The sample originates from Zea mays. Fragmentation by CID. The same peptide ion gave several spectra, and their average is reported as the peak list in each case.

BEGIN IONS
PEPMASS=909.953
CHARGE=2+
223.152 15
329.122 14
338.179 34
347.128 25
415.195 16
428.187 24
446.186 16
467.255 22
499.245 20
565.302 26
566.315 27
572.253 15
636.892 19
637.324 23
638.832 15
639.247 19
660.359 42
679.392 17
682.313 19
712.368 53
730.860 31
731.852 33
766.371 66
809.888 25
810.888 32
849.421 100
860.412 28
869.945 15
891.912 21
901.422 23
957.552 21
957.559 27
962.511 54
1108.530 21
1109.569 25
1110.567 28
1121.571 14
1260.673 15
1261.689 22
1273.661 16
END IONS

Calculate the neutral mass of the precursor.
Applying (m/z − 1.00728) × 2 yields 1817.891 Da.

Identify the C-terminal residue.
R, arginine.

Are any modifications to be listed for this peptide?
None to report.

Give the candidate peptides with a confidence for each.
VTSAGMYFLHFQVYR (prob. 0.99)

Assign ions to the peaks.
y6 (849.421) | y12++ (766.371) | y7 (962.511) | y5 (712.368) | y2 (338.179) | y11++ (730.860) | y8 isotope (1110.567) | y14++ (860.412) | y4 (565.302) | y13++ (809.888) | y8 (1109.569) | prec-NH3++ (901.422)

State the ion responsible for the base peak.
The ion at m/z 849.421 is y6, corresponding to the last 6 residues (HFQVYR), charge 1+.

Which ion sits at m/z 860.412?
The ion y14++ gives the peak at m/z 860.412; it corresponds to the last 14 residues (TSAGMYFLHFQVYR), charge 2+.